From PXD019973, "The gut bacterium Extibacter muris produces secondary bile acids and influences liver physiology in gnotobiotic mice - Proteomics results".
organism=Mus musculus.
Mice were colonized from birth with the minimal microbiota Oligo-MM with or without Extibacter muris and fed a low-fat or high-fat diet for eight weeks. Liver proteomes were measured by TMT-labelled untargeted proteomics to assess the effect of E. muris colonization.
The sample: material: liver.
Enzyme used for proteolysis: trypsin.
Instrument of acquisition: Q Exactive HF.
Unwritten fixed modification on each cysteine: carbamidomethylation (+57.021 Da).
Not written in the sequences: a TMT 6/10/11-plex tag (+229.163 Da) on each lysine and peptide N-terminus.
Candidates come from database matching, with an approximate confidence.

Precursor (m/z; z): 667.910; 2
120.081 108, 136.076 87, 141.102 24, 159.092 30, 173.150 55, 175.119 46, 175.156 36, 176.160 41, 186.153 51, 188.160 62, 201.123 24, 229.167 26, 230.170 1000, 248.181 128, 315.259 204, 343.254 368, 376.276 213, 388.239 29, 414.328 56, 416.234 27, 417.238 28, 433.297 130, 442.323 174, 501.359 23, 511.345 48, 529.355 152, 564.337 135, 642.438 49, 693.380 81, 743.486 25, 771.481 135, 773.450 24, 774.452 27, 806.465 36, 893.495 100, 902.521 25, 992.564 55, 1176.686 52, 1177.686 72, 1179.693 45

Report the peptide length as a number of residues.
Peptide length = 8 residues.

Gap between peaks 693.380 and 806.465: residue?
The match is leucine or isoleucine (L/I): gap 113.085, residue mass 113.084.

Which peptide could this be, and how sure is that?
LVSLEMGK - very high, 99%

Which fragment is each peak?
376.276 -> y_1; 433.297 -> y_2; 564.337 -> y_3; 693.380 -> y_4; 806.465 -> y_5; 893.495 -> y_6; 992.564 -> y_7; 343.254 -> b_1; 442.323 -> b_2; 529.355 -> b_3; 642.438 -> b_4; 771.481 -> b_5; 902.521 -> b_6; 511.345 -> b_3-H2O; 315.259 -> a_1; 414.328 -> a_2; 501.359 -> a_3; 743.486 -> a_5; 201.123 -> int. SL; 230.170 -> tag ion